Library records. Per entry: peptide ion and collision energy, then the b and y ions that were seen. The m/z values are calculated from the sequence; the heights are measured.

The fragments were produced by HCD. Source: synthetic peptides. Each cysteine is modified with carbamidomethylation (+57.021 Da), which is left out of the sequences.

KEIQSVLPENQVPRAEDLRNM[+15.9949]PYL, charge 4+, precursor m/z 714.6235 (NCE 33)
132.1019:63 [y1+];
258.1448:16 [b2+];
343.1976:8 [b6++];
371.2289:17 [b3+];
392.2180:18 [y3+];
499.2875:15 [b4+];
586.3195:47 [b5+];
685.3879:100 [b6+];
686.6740:18 [y17+++];
697.3483:22 [y11++];
745.8746:30 [y12++];
795.4089:14 [y13++];
798.4720:59 [b7+];
822.0919:21 [b21+++];
916.4596:44 [y15++];
922.4815:31 [y7+];
980.9809:19 [y16++];
1029.5073:76 [y17++]

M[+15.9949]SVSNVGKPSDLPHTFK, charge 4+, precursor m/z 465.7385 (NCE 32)
147.1128:36 [y1+];
235.0747:18 [b2+];
266.6476:5 [y4++];
294.1812:14 [y2+];
315.1739:36 [y5++];
334.1431:12 [b3+];
347.8503:24 [y9+++];
371.7159:14 [y6++];
395.2289:30 [y3+];
429.2294:3 [y7++];
442.5786:7 [y12+++];
472.7455:6 [y8++];
480.5929:7 [y13+++];
509.6036:22 [y14+++];
521.2719:100 [y9++];
532.2878:23 [y4+];
542.6264:5 [y15+++];
585.3193:11 [y10++];
613.8300:33 [y11++];
629.3406:74 [y5+];
663.3643:21 [y12++];
720.3857:12 [y13++];
742.4246:15 [y6+];
763.9017:39 [y14++];
857.4516:12 [y7+];
944.4836:23 [y8+];
1041.5364:54 [y9+]

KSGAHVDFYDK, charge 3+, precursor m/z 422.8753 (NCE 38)
137.0815:8 [b3++];
147.1128:76 [y1+];
216.1343:2 [b2+];
241.1295:9 [b5++];
262.1397:100 [y2+];
273.1557:1 [b3+];
290.6637:1 [b6++];
344.1928:10 [b4+];
348.1772:20 [b7++];
421.7114:1 [b8++];
425.2031:41 [y3+];
462.2165:28 [y7++];
481.2518:26 [b5+];
497.7351:3 [y8++];
526.2458:4 [y9++];
560.7565:1 [b10++];
569.7618:7 [y10++];
572.2715:25 [y4+];
580.3202:2 [b6+];
687.2985:29 [y5+];
695.3471:7 [b7+];
786.3668:15 [y6+];
842.4155:2 [b8+];
923.4258:4 [y7+];
994.4629:1 [y8+]

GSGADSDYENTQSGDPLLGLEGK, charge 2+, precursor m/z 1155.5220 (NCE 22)
147.1128:4 [y1+];
204.1343:32 [y2+];
273.1194:3 [b4+];
333.1768:38 [y3+];
388.1463:10 [b5+];
446.2609:14 [y4+];
475.1783:6 [b6+];
503.2824:99 [y5+];
590.2053:18 [b7+];
616.3665:38 [y6+];
729.4505:2 [y7+];
753.2686:16 [b8+];
826.5033:100 [y8+];
882.3112:19 [b9+];
941.5302:11 [y9+];
961.9525:7 [y18++];
996.3541:12 [b10+];
998.5517:30 [y10+];
1019.4660:2 [y19++];
1054.9846:2 [y20++];
1083.4952:5 [y21++];
1085.5837:51 [y11+];
1097.4017:11 [b11+];
1127.0114:2 [y22++];
1213.6423:20 [y12+];
1225.4603:15 [b12+];
1312.4924:8 [b13+];
1314.6899:19 [y13+];
1369.5139:2 [b14+];
1428.7329:22 [y14+];
1484.5408:33 [b15+];
1557.7755:13 [y15+];
1694.6776:4 [b17+];
1720.8389:8 [y16+];
1807.7617:7 [b18+];
1835.8657:3 [y17+];
1922.8978:2 [y18+];
1977.8672:2 [b20+]

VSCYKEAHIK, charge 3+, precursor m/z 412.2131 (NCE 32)
147.1128:77 [y1+];
187.1077:14 [b2+];
199.1315:1 [y3++];
260.1969:48 [y2+];
363.2189:5 [y6++];
397.2558:25 [y3+];
444.7505:11 [y7++];
468.2929:20 [y4+];
524.7659:36 [y8++];
568.2819:100 [y9++];
597.3355:37 [y5+];
725.4304:41 [y6+];
888.4938:51 [y7+]

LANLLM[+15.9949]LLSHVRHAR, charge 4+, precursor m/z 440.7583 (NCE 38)
175.1190:48 [y1+];
185.1284:26 [b2+];
246.1561:6 [y2+];
299.1714:50 [b3+];
319.6959:4 [y5++];
383.2150:19 [y3+];
388.2253:7 [y6++];
412.2554:13 [b4+];
431.7414:43 [y7++];
488.2834:68 [y8++];
525.3395:7 [b5+];
544.8254:100 [y9++];
618.3431:26 [y10++];
674.8851:18 [y11++];
731.4272:5 [y12++];
862.4755:3 [y7+]

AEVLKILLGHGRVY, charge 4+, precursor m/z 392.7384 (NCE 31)
182.0812:11 [y1+];
201.0870:50 [b2+];
300.1554:15 [b3+];
316.1692:64 [y5++];
344.6799:42 [y6++];
385.9048:12 [y10+++];
401.2219:44 [y7++];
413.2395:3 [b4+];
423.5994:16 [y11+++];
437.2507:2 [y3+];
456.6223:11 [y12+++];
457.7640:54 [y8++];
494.2722:72 [y4+];
499.6364:7 [y13+++];
514.3060:45 [y9++];
578.3535:68 [y10++];
631.3311:30 [y5+];
634.8955:34 [y11++];
688.3525:100 [y6+];
801.4366:49 [y7+];
914.5207:36 [y8+];
1027.6047:13 [y9+]

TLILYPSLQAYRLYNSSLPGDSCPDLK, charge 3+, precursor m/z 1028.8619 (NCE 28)
215.1390:44 [b2+];
260.1969:9 [y2+];
328.2231:55 [b3+];
441.3072:25 [b4+];
472.2766:11 [y4+];
494.7238:9 [y9++];
604.3705:7 [b5+];
632.3073:2 [y5+];
719.3392:14 [y6+];
891.3876:1 [y8+];
911.4436:2 [y16++];
988.4404:39 [y9+];
1101.5245:3 [y10+];
1149.0652:2 [y20++];
1188.5565:3 [y11+];
1192.5812:4 [y21++];
1241.1075:100 [y22++];
1275.5885:2 [y12+];
1322.6393:31 [y23++];
1379.1813:18 [y24++];
1389.6315:2 [y13+];
1435.7233:7 [y25++]

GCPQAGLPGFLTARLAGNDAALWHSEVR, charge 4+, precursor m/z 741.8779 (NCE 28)
175.1190:7 [y1+];
218.0594:18 [b2+];
274.1874:11 [y2+];
314.1641:9 [y5++];
407.2037:9 [y6++];
443.1707:4 [b4+];
463.7458:5 [y7++];
490.2620:13 [y4+];
499.2643:3 [y8++];
514.2078:8 [b5+];
534.7829:5 [y9++];
627.3209:20 [y5+];
709.7080:3 [y19+++];
728.7151:2 [y20+++];
761.0660:100 [y21+++];
770.4086:4 [b15++];
798.7607:5 [y22+++];
813.4002:24 [y6+];
817.7679:12 [y23+++];
825.7499:2 [b24+++];
834.4379:2 [b17++];
841.4470:29 [y24+++];
883.4583:3 [y16++];
884.1331:4 [y25+++];
916.4841:26 [y26+++];
926.4843:9 [y7+];
933.9821:7 [y17++];
990.5241:10 [y18++];
997.5214:7 [y8+];
1020.0100:3 [b21++];
1064.0583:5 [y19++];
1068.5585:3 [y9+];
1092.5691:11 [y20++];
1141.0955:47 [y21++];
1226.1482:5 [y23++];
1261.6667:9 [y24++]

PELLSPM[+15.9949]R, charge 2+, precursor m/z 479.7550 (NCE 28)
175.1190:14 [y1+];
227.1026:100 [b2+];
340.1867:56 [b3+];
419.2071:17 [y3+];
431.2286:3 [y7++];
453.2708:11 [b4+];
506.2391:60 [y4+];
540.3028:5 [b5+];
619.3232:56 [y5+];
732.4073:78 [y6+];
861.4499:37 [y7+]

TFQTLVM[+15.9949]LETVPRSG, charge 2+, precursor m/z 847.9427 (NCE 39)
249.1234:30 [b2+];
319.1725:8 [y3+];
377.1819:23 [b3+];
416.2252:100 [y4+];
478.2296:11 [b4+];
503.2553:4 [y9++];
515.2936:24 [y5+];
616.3413:43 [y6+];
745.3839:34 [y7+];
858.4680:39 [y8+];
1005.5034:15 [y9+];
1104.5718:13 [y10+];
1217.6559:4 [y11+];
1318.7035:5 [y12+]